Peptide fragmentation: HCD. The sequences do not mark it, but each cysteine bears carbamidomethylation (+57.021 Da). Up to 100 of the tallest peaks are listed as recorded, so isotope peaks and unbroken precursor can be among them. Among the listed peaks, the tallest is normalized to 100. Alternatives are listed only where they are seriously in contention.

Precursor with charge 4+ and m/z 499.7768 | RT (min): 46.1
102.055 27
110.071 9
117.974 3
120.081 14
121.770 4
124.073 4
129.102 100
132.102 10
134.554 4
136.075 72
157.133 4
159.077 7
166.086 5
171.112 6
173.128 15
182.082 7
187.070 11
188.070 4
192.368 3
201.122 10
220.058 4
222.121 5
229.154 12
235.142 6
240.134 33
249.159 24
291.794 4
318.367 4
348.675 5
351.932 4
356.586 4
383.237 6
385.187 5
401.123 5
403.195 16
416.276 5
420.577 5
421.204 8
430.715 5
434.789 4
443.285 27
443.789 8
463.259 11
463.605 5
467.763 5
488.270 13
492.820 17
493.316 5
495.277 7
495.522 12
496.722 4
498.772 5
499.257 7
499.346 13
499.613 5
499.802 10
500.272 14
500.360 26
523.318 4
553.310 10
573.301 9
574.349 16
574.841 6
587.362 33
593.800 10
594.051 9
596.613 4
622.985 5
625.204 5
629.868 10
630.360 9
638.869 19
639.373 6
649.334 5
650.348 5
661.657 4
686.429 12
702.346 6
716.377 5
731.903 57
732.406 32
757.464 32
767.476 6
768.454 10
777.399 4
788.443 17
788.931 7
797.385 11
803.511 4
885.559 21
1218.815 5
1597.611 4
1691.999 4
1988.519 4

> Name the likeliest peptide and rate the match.
EKYLGEEYVKAVGNLRK (prob. 99%)

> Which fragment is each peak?
102.06 -> a1 | 129.10 -> y1-H2O | 136.08 -> Y immonium | 159.08 -> internal GE-CO | 171.11 -> internal LG | 187.07 -> internal GE | 240.13 -> b2-H2O | 383.24 -> y10+++ | 403.20 -> b3-H2O | 421.20 -> b3 | 443.29 -> y8++ | 443.79 -> y8++ iso1 | 488.27 -> y13+++ | 492.82 -> y9++ | 495.28 -> prec-H2O++++ | 495.52 -> prec-NH3++++ | 573.30 -> b5-H2O | 574.35 -> y10++ | 587.36 -> y5 | 629.87 -> y11-H2O++ | 630.36 -> y11-NH3++ | 638.87 -> y11++ | 639.37 -> y11++ iso1 | 686.43 -> y6 | 702.35 -> b6-H2O | 731.90 -> y13++ | 732.41 -> y13++ iso1 | 757.46 -> y7 | 788.44 -> y14++ | 885.56 -> y8

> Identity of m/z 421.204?
The ion b3 accounts for m/z 421.204: the first 3 residues (EKY), charge 1+.

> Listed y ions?
y5, y6, y7, y8, y9, y10, y11, y13 and y14.

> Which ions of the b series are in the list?
b3.